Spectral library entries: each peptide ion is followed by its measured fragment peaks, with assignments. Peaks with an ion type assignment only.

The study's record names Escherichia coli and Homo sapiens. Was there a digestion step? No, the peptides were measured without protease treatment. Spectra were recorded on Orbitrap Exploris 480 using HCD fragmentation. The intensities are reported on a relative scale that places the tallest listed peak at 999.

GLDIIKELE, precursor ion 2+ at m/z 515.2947
130.050	78	y1-H2O
143.118	999	a2
148.060	231	y1
171.113	415	b2
201.123	230	LD-CO internal
229.118	140	LD internal
242.186	144	IK internal
243.136	28	y2-H2O
258.145	25	a3
261.145	40	y2
286.140	399	b3
342.202	73	LDI internal
371.229	216	a4
372.176	25	y3-H2O
390.187	24	y3
399.223	149	b4
470.297	32	DIIK internal
484.313	120	a5
500.269	33	y4-H2O
506.291	29	parent-H2O^2
512.310	47	b5
518.282	304	y4
631.367	326	y5
751.437	33	b7-H2O
769.445	134	b7
859.479	244	y7
Chance of being right: 99%

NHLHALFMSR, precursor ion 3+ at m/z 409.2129
110.071	426	imm(H)
120.081	405	imm(F)
175.119	175	y1
235.083	89	b2-NH3
245.125	102	y2-NH3
251.151	110	HL internal
251.630	344	b4^2
252.105	158	b2
262.151	165	y2
287.149	173	b5^2
365.194	136	b3
393.191	391	y3
431.225	90	y7^2
502.249	215	b4
540.259	999	y4
556.261	81	b5-NH3
573.293	248	b5
653.343	324	y5
724.379	198	y6
Chance of being right: 99%

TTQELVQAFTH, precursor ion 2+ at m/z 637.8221
110.071	790	imm(H)
120.081	824	imm(F)
156.077	999	y1
175.107	557	a2
185.092	413	b2-H2O
203.103	302	b2
212.103	122	TQ-H2O internal
215.139	136	EL-CO internal
228.135	173	VQ internal
230.114	301	TQ internal
239.115	160	y2-H2O
240.099	158	QE-H2O internal
243.136	100	EL internal
257.125	606	y2
258.107	336	QE internal
299.172	92	VQA internal
313.151	220	b3-H2O
331.163	97	b3
353.185	136	QEL-H2O internal
359.157	95	TQE internal
371.192	136	QEL internal
404.193	343	y3
460.204	284	b4
475.230	487	y4
527.770	349	y9-H2O^2
573.290	98	b5
585.274	199	y5-H2O
586.262	463	y5-NH3
603.289	442	y5
702.358	760	y6
815.443	573	y7
926.473	146	y8-H2O
944.484	486	y8
1054.525	119	y9-H2O
1055.519	273	y9-NH3
1072.546	154	y9
Chance of being right: 99%

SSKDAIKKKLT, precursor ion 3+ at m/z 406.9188
120.065	746	y1
147.077	734	a2
175.071	356	b2
309.222	326	y5^2
377.910	453	y10^3
378.242	512	y10^3+i
401.283	493	y7^2
418.197	630	b4
489.341	823	y4
522.849	670	y9^2
566.358	999	y10^2
617.433	868	y5
Chance of being right: 99%

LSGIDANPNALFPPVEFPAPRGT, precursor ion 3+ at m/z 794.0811
120.081	517	imm(F)
169.134	71	PV-CO internal
173.129	56	a2
195.113	26	PP internal
197.129	55	PV internal
201.124	56	b2
212.103	56	NP internal
217.134	39	FP-CO internal
240.134	25	b3-H2O
245.128	26	FP internal
283.141	63	ANP internal
294.182	64	PPV internal
299.669	40	y6^2
326.175	47	PVE internal
396.225	43	PNAL internal
423.225	149	PPVE internal
430.242	59	y4
473.239	32	PVEF internal
501.281	27	y5
535.786	92	y10^2
570.292	65	PPVEF internal
584.312	999	y11^2
598.332	405	y6
654.308	49	b7-NH3
671.336	68	b7
745.400	207	y7
874.445	190	y8
882.438	37	b9
935.468	35	b10-H2O
936.444	66	b10-NH3
953.473	172	b10
973.509	92	y9
1048.540	29	b11-H2O
1049.536	58	b11-NH3
1066.555	125	b11
1070.565	398	y10
1150.589	27	y11-NH3
1167.617	530	y11
1196.606	30	b12-NH3
1213.623	94	b12
1314.687	56	y12
Chance of being right: 99%